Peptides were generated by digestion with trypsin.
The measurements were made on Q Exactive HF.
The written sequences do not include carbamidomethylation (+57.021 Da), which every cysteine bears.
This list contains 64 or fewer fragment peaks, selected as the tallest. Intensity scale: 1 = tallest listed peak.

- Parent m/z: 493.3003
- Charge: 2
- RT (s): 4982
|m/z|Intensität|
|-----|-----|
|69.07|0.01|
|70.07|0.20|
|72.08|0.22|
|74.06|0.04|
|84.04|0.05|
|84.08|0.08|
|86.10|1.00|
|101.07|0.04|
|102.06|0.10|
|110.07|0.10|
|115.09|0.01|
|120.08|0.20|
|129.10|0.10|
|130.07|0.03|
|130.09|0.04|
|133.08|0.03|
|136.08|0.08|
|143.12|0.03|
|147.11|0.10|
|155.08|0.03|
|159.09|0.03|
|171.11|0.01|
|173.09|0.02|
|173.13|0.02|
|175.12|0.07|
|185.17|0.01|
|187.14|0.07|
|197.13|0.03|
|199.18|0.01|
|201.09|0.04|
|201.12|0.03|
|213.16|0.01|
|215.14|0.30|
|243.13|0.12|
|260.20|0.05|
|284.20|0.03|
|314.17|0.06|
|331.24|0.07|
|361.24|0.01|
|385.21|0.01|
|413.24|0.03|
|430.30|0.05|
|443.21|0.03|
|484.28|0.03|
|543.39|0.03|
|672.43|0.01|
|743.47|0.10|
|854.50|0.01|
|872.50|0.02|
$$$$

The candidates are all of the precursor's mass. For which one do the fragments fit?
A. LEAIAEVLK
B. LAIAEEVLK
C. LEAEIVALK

The answer is C. Matched b and y ions by option: 7 for A, 3 for B and 10 for C.

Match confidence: very strong, 99%
Peak assignments: 72.08 is imm(V); 84.04 is imm(E-H2O); 84.08 is imm(K-NH3); 86.10 is imm(L/I); 102.06 is imm(E); 129.10 is y1-H2O; 130.09 is y1-NH3; 143.12 is internal-VA-CO; 147.11 is y1; 171.11 is internal-VA; 173.09 is internal-EA-CO; 185.17 is internal-IV-CO; 201.09 is internal-EA; 213.16 is internal-IV; 215.14 is a2; 243.13 is b2; 260.20 is y2; 284.20 is internal-IVA; 314.17 is b3; 331.24 is y3; 413.24 is internal-AEIV; 430.30 is y4; 443.21 is b4; 543.39 is y5; 672.43 is y6; 743.47 is y7; 854.50 is y8-H2O